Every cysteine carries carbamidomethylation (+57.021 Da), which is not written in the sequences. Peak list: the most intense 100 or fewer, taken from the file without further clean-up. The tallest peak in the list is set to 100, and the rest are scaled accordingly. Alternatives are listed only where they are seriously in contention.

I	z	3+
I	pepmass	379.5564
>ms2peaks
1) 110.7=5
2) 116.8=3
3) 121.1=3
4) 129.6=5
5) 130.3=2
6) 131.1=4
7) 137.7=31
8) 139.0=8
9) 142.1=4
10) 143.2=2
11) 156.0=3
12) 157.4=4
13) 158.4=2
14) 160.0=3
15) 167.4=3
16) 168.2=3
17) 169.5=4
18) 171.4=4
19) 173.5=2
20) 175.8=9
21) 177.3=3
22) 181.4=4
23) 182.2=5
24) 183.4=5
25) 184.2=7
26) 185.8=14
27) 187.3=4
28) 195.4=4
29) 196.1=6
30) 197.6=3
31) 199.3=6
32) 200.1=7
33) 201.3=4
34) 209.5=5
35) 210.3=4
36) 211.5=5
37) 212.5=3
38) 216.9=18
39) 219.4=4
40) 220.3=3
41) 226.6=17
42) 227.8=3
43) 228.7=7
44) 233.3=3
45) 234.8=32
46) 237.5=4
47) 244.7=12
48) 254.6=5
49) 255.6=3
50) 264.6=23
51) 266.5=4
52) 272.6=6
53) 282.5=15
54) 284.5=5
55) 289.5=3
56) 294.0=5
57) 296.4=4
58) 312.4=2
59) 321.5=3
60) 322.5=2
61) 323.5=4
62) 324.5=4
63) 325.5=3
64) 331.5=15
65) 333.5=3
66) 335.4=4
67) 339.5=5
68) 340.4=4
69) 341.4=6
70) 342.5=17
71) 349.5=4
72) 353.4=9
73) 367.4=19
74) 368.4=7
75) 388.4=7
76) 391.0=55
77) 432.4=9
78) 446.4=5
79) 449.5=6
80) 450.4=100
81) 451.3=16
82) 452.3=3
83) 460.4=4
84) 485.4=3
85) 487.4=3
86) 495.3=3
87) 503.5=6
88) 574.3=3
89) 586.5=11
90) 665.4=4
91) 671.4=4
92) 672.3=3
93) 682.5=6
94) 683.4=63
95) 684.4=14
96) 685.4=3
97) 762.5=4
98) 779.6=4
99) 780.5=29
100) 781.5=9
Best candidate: INEPPK[Label:13C(6)15N(2)]PAPR[Label:13C(6)15N(4)]
Match probability: 99%
Chemical formula: C38[13C]12H83N9[15N]6O14
Calculated monoisotopic mass: 1135.6469 Da
Matched intensity: 39%
Backbone bonds with an ion: 5 of 9
Protein match: Disabled homolog 2 (DAB2, P98082)
Location: 711-720
Taxon: Homo sapiens
Precursor neutral mass: 1135.647 Da
Residues the ladder does not order: I1-E3, A8-R10
Explained peaks: y3 (353.4); y4 (450.4); y5 (586.5); y6 (683.4); y6^2 (342.5); y7 (780.5); y7^2 (391.0); y4-H2O (432.4); y4 13C (451.3); y6 13C (684.4); y7 13C (781.5)

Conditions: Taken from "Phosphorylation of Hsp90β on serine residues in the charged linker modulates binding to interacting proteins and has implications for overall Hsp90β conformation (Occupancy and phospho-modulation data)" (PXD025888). Species sampled: Homo sapiens. Run on Orbitrap Fusion. Low-resolution MS/MS; allow 0.5 m/z on fragment masses.